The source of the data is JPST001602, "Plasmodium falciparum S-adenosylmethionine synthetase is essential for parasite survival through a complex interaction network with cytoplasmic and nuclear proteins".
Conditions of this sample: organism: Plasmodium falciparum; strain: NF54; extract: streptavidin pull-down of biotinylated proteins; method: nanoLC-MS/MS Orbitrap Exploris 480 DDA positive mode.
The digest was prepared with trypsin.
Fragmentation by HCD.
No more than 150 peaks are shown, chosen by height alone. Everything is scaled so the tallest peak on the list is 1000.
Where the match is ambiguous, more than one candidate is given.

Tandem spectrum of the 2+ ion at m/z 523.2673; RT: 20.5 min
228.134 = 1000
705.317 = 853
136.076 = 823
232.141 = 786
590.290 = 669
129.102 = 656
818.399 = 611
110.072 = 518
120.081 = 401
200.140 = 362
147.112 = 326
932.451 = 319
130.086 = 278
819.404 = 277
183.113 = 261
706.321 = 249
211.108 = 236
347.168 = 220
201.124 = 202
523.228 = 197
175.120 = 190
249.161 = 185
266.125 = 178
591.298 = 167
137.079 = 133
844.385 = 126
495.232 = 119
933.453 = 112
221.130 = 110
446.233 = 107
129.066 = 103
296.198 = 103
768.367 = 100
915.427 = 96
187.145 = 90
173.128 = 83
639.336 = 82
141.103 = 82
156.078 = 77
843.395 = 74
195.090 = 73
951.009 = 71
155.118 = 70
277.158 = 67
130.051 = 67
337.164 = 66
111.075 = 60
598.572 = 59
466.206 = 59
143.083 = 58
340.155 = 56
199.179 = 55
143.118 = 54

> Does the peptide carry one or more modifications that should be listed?
Yes. To report: deamidation on N8.

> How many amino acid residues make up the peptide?
Number of residues: 10.

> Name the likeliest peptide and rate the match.
INIDGSVN(deam)GR
Est. probability: 0.99

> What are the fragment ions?
ion	m/z
b2	228.13
y7	705.32
y2	232.14
y6	590.29
y8	818.40
a2	200.14
y9	932.45
y8 13C	819.40
y7 13C	706.32
b2-17	211.11
y3	347.17
y1	175.12
y6 13C	591.30
y9 13C	933.45
y4	446.23

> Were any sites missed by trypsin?
There are none.